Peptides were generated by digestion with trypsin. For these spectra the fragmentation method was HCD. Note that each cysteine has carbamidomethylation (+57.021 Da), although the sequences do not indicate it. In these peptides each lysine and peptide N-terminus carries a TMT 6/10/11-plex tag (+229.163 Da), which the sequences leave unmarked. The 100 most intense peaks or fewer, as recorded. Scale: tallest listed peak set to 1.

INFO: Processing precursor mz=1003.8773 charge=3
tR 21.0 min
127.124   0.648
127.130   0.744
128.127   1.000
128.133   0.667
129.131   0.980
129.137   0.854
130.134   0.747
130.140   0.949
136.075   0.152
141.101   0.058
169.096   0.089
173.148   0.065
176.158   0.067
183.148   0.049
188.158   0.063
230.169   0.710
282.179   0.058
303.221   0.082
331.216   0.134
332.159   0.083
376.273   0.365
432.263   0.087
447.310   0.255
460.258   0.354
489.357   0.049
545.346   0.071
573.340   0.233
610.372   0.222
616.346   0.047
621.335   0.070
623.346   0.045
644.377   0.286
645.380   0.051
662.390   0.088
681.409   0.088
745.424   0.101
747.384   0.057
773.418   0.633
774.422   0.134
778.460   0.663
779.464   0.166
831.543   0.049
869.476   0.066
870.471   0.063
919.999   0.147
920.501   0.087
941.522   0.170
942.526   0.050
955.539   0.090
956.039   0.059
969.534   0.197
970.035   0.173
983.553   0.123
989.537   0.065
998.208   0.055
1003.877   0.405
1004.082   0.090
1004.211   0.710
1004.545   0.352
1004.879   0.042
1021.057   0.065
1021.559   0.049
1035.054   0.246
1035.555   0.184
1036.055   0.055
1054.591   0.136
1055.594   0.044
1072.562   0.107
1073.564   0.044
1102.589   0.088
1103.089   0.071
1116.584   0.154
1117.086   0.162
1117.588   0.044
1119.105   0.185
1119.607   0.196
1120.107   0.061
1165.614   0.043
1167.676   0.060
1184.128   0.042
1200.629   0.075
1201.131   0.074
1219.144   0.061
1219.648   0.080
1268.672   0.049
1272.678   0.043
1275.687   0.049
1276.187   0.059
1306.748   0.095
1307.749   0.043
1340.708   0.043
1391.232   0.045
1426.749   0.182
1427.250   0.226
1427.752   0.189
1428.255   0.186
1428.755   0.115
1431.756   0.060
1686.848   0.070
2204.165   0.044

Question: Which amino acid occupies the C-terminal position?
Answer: Lysine, written K.

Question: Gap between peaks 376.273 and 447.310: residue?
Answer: They sit 71.037 apart, and that matches alanine (A) (residue mass 71.037).

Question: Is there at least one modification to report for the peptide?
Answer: No, none.

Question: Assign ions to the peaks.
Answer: 376.273 [y1 +K], 447.310 [y2 +A], 610.372 [y3 +Y], 681.409 [y4 +A], 778.460 [y5 +P], 941.522 [y6 +Y], 1072.562 [y7 +M], 1272.678 [y9 +TV], 1686.848 [y13], 1119.105 [y18^2], 1219.144 [y20^2 +AE], 1275.687 [y21^2 +L], 331.216 [b1 +T], 460.258 [b2 +E], 573.340 [b3 +L], 644.377 [b4 +A], 773.418 [b5 +E], 983.553 [b7 +PI], 1054.591 [b8 +A], 1167.676 [b9 +I], 662.390 [b10^2 +R], 869.476 [b14^2], 919.999 [b15^2 +T], 969.534 [b16^2 +V], 1035.054 [b17^2 +M], 1116.584 [b18^2 +Y], 1200.629 [b20^2 +PA], 1306.748 [b10-NH3], 303.221 [a1], 432.263 [a2], 545.346 [a3], 745.424 [a5], 1003.877 [precursor^3], 141.101 [internal PA-CO], 169.096 [internal PA], 282.179 [internal PIA], 332.159 [internal TVM], 136.075 [imm(Y)], 230.169 [intact tag], 127.124 [reporter ion], 127.130 [reporter ion], 128.127 [reporter ion], 128.133 [reporter ion], 129.131 [reporter ion], 129.137 [reporter ion], 130.134 [reporter ion], 130.140 [reporter ion], 645.380 [b4 13C], 774.422 [b5 13C], 779.464 [y5 13C], 920.501 [b15^2 13C], 942.526 [y6 13C], 970.035 [b16^2 13C], 1004.211 [precursor^3 13C], 1004.545 [precursor^3 13C2], 1004.879 [precursor^3 13C3], 1035.555 [b17^2 13C], 1036.055 [b17^2 13C2], 1055.594 [b8 13C], 1073.564 [y7 13C], 1117.086 [b18^2 13C], 1117.588 [b18^2 13C2], 1119.607 [y18^2 13C], 1120.107 [y18^2 13C2], 1201.131 [b20^2 13C], 1219.648 [y20^2 13C], 1276.187 [y21^2 13C], 1307.749 [b10-NH3 13C]

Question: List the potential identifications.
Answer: TELAEPIAIRPTSETVMYPAYAK
Conf.: high

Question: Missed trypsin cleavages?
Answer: No missed sites.

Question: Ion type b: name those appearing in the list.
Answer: b1, b2, b3, b4, b5, b7, b8, b9, b10, b14, b15, b16, b17, b18 and b20.

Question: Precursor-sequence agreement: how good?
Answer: Expected m/z 1003.8839; deviation -6.6 ppm.

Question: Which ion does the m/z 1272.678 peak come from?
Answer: m/z 1272.678 represents y9, namely the last 9 residues (TVMYPAYAK), charge 1+.